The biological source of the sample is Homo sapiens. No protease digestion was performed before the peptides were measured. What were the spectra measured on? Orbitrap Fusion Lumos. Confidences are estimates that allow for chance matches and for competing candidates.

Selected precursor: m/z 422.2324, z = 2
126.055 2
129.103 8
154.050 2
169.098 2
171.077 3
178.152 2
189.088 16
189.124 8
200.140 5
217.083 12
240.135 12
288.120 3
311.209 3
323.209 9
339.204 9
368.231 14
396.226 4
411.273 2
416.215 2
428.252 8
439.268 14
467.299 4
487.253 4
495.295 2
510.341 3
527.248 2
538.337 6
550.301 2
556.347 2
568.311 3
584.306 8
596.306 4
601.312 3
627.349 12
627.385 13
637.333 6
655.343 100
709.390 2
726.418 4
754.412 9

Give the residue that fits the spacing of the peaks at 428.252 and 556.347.
gap=128.095; residue=lysine (K); residue mass=128.095

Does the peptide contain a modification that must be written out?
Negative.

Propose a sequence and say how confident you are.
SEAKPAAVA 99%

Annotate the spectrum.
{"169.098": "internal-PA", "189.088": "a2", "189.124": "y2", "200.140": "internal-AK", "217.083": "b2", "240.135": "internal-PAA", "288.120": "b3", "339.204": "internal-PAAV", "368.231": "internal-AKPA", "416.215": "b4", "428.252": "y5", "556.347": "y6", "584.306": "b6", "627.349": "a7", "627.385": "y7", "637.333": "b7-18", "655.343": "b7", "726.418": "a8", "754.412": "b8"}